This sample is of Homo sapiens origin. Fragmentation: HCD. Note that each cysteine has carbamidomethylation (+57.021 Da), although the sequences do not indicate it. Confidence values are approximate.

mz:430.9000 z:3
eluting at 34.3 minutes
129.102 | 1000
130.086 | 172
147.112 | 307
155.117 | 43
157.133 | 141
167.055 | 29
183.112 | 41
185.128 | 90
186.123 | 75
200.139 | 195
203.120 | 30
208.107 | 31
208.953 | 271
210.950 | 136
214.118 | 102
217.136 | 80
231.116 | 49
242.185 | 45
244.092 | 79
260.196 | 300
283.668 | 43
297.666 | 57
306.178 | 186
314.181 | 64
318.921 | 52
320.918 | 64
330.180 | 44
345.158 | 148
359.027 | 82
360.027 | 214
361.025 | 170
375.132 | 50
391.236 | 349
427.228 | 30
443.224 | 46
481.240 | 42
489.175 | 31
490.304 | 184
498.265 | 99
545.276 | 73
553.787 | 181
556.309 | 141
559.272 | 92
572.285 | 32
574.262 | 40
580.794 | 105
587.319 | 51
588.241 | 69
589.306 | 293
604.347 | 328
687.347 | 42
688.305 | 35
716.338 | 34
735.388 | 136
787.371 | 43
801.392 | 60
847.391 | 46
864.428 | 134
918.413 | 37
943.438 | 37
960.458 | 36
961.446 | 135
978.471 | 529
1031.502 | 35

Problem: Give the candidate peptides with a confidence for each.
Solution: AIKNEMNVMLK
How sure: 0.99

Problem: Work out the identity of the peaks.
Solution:
| m/z | ion |
|---|---|
| 147.11 | y_1 |
| 260.20 | y_2 |
| 391.24 | y_3 |
| 490.30 | y_4 |
| 604.35 | y_5 |
| 735.39 | y_6 |
| 864.43 | y_7 |
| 978.47 | y_8 |
| 553.79 | y_9^2 |
| 185.13 | b_2 |
| 556.31 | b_5 |
| 687.35 | b_6 |
| 801.39 | b_7 |
| 1031.50 | b_9 |
| 129.10 | y_1-H2O |
| 130.09 | y_1-NH3 |
| 242.19 | y_2-H2O |
| 587.32 | y_5-NH3 |
| 960.46 | y_8-H2O |
| 961.45 | y_8-NH3 |
| 545.28 | y_9-NH3^2 |
| 157.13 | a_2 |
| 186.12 | int NV-CO |
| 203.12 | int VM-CO |
| 214.12 | int NV |
| 231.12 | int VM |
| 244.09 | int NE |
| 345.16 | int MNV |
| 375.13 | int NEM |
| 489.18 | int NEMN |

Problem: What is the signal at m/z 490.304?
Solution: At m/z 490.304 the ion is y_4, which denotes the last 4 residues (VMLK), charge 1+.